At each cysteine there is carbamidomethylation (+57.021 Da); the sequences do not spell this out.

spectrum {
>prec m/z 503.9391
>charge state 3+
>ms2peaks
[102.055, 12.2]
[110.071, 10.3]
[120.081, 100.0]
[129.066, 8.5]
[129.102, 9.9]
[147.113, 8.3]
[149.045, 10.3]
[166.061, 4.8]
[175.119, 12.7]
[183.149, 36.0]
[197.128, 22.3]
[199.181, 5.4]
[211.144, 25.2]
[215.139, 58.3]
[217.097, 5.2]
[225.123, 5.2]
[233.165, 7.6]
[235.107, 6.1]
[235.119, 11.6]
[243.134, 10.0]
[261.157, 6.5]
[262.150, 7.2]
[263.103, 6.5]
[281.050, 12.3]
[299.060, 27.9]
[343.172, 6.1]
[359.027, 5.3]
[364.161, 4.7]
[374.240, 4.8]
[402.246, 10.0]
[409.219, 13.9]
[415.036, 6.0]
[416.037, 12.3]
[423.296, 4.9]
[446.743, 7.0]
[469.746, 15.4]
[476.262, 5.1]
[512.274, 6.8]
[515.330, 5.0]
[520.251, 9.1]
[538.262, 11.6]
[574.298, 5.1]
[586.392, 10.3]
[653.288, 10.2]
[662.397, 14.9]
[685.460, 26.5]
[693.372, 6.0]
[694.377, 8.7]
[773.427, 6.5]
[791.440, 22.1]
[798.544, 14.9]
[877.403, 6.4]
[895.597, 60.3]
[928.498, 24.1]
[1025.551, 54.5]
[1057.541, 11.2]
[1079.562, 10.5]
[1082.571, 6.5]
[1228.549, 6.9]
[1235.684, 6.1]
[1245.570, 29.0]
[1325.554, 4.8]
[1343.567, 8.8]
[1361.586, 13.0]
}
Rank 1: unassigned
Measured neutral mass: 1508.795 Da

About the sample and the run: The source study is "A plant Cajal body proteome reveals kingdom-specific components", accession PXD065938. Sample organism: Nicotiana benthamiana. Sample details: material: leaf nuclear fractions and isolated Cajal bodies; extract: fluorescence-activated sorted nuclei and particles, crosslink reversed; method: label-free, Orbitrap Exploris 480, top20 HCD; pooled peak list. Cleaved with trypsin. The peak lists were processed by MaxQuant, which moves fragments of known charge to their 1+ m/z.